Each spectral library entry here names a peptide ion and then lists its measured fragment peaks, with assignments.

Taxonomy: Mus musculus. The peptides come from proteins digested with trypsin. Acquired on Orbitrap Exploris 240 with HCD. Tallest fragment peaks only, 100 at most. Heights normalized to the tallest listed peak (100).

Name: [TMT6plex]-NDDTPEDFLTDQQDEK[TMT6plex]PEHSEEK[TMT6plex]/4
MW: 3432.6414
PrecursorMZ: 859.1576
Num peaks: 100
110.070 19 imm(H)
112.938 4
120.079 56 imm(F)
120.082 5
135.321 2
144.637 3
155.124 3
160.689 3
199.105 3 int(TP)
215.136 4 int(LT)
217.078 4 int(DT)
227.099 7 int(PE)
228.100 10
228.111 4
230.166 31 tag ion
235.104 3
236.768 3
244.089 3 int(DQ)
247.375 3
248.177 4
254.240 3
289.375 3
313.240 3
324.160 3
342.125 42 int(PED)
376.270 12 y1
429.724 9 y5(2+)
451.202 4
459.235 9 b2
477.227 4 int(DFLT)
487.301 6 y2-18
489.190 3 int(PEDF)
499.709 6
505.311 13 y2
509.216 3
542.768 4 y7(2+)
562.958 3
574.258 57 b3
584.351 4 int(EK[TMT6plex]P)
602.324 6 int(DEK[TMT6plex])
631.278 6
631.316 3
634.352 12 y3
636.315 3
642.319 7
642.830 3
647.313 6 a4
657.295 10 b4-18
664.353 3
666.546 3
674.299 4
675.303 100 b4
675.354 3
720.013 4 y14(3+)
721.381 40 y4
721.899 5
730.380 4 int(QDEK[TMT6plex])
776.911 6 y9-18(2+)
785.915 17 y9(2+)
813.415 4
817.415 3
819.635 3
827.076 3
834.423 3 y10-18(2+)
843.425 15 y10(2+)
873.398 3 a6
894.425 4
898.453 3 y11-18(2+)
898.942 4 y11-17(2+)
901.396 13 b6
907.457 6 y11(2+)
907.956 11 y11(2+) 13C
911.434 3
954.462 8
954.627 3
962.973 12 y12-17(2+)
971.484 7 y12(2+)
973.467 3
998.409 3 b7-18
1002.762 3
1008.520 3
1016.420 87 b7
1020.484 4 y13-17(2+)
1028.995 17 y13(2+)
1046.505 4
1054.828 3
1058.010 4
1066.520 4 y7-18
1070.518 4 y14-18(2+)
1079.523 21 y14(2+)
1084.530 38 y7
1132.926 3
1135.496 6 a8
1163.486 28 b8
1176.038 3
1276.567 5 b9
1492.636 3 b11
1659.786 4
1751.216 3
1999.139 4
Confidence: very high